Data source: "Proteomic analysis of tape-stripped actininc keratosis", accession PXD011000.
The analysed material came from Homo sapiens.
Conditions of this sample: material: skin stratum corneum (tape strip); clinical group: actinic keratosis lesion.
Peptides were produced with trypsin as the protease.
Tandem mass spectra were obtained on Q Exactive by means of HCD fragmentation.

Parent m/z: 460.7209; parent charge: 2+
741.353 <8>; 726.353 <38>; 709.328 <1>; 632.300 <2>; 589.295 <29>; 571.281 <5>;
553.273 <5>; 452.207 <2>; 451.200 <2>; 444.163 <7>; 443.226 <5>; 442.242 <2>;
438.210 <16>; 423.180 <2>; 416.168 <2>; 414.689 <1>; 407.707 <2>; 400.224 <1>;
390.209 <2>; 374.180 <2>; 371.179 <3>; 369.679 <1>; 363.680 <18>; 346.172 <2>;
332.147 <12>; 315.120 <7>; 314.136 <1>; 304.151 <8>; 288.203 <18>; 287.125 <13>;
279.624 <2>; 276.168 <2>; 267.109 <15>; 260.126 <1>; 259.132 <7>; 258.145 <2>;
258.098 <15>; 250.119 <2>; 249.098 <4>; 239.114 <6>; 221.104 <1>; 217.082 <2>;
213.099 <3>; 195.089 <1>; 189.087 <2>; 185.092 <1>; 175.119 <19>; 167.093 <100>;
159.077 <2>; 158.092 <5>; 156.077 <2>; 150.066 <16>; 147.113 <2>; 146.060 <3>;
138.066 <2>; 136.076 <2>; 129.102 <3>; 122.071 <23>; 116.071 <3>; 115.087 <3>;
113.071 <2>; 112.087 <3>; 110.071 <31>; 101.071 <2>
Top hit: (+57.02)-HHEPSTR
P(correct): 75%
Competing matches: H(+57.02)HEPSTR, 15%
Species: Homo sapiens | Neutral mass: 919.427 Da
Interpreted peaks (top candidate): y1+ 175.12 | y2+ 276.17 | y5+ 589.30 | y6+ 726.35 | y6++ 363.68 | b1+ 195.09 | b2+ 332.15 | b4++ 279.62 | y1-NH3+ 158.09 | y3-NH3+ 346.17 | y4-H2O+ 442.24 | y4-NH3+ 443.23 | y5-H2O+ 571.28 | y6-NH3+ 709.33 | b2-H2O+ 314.14 | a1+ 167.09 | a2+ 304.15 | parent-NH3++ 452.21 | PS internal 185.09 | ST internal 189.09 | HE-CO internal 239.11 | HE-H2O internal 249.10 | HE internal 267.11 | immonium H 110.07 | immonium R-NH3 112.09